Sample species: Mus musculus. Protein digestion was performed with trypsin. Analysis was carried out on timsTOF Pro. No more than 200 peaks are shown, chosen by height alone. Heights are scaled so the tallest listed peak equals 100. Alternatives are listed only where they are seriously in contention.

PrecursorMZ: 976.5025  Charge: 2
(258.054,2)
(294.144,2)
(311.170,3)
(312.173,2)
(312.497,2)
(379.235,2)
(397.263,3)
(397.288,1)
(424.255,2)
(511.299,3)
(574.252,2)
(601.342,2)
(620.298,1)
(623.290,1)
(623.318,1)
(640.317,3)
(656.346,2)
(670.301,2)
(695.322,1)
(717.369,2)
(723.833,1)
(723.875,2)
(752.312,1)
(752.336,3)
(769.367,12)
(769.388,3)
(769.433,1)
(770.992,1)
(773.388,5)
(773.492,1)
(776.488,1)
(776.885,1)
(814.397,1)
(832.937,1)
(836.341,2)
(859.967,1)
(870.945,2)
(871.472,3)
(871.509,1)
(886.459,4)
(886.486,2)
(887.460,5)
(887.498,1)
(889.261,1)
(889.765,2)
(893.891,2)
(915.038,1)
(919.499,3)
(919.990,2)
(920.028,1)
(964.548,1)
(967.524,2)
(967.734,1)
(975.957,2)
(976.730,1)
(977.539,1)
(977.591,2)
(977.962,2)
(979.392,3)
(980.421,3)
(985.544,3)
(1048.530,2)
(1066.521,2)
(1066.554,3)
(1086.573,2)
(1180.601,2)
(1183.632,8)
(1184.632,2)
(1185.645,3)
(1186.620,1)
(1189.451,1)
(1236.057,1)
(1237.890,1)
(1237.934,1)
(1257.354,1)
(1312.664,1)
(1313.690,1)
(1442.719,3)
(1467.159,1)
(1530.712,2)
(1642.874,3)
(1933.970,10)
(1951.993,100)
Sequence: NPVLSEEPTVLGDGQQLR (99%)
Formula: C83H138N24O30
Theoretical neutral mass: 1951.0011 Da
Precursor error: -5.4 ppm
Intensity explained: 61%
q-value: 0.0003
Protein's organism: Mus musculus
Measured neutral mass: 1950.990 Da
Fragment matches:
294.144  b3-NH3
311.170  b3
424.255  b4
601.342  y5
623.290  b6-NH3
640.317  b6
752.336  b7-NH3
769.367  b7
773.388  y7
870.945  y16++
886.486  y8
919.499  y17++
967.524  y9-H2O
985.544  y9
1048.530  b10-H2O
1066.554  b10
1086.573  y10
1183.632  y11
1184.632  y11 M+1
1312.664  y12
1951.993  p